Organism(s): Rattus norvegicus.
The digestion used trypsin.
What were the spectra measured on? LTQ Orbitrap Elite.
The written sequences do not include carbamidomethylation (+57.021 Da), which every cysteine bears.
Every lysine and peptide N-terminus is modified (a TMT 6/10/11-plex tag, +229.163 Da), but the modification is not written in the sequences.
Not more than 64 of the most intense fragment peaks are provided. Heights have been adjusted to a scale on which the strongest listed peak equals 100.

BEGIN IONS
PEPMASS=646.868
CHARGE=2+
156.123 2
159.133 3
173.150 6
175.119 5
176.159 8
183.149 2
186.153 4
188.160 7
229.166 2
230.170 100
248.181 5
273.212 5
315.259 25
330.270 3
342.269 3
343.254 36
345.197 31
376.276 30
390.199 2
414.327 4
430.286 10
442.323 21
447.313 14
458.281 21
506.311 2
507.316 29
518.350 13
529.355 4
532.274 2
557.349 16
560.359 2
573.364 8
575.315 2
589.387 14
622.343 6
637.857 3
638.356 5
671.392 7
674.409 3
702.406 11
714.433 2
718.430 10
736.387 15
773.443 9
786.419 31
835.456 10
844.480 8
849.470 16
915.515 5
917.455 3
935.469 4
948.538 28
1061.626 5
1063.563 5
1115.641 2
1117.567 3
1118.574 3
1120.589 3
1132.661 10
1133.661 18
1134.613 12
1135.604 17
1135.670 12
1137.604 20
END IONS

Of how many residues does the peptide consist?
Residue count: 7.

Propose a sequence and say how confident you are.
DLVNDMK (high, 99%)

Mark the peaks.
- 230.170: tag ion
- 345.197: b1
- 376.276: y1
- 430.286: a2
- 458.281: b2
- 507.316: y2
- 529.355: a3
- 557.349: b3
- 622.343: y3
- 637.857: precursor-H2O 2+
- 638.356: precursor-NH3 2+
- 671.392: b4
- 736.387: y4
- 786.419: b5
- 835.456: y5
- 917.455: b6
- 948.538: y6

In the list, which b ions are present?
b1, b2, b3, b4, b5 and b6.

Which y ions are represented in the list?
y1, y2, y3, y4, y5 and y6.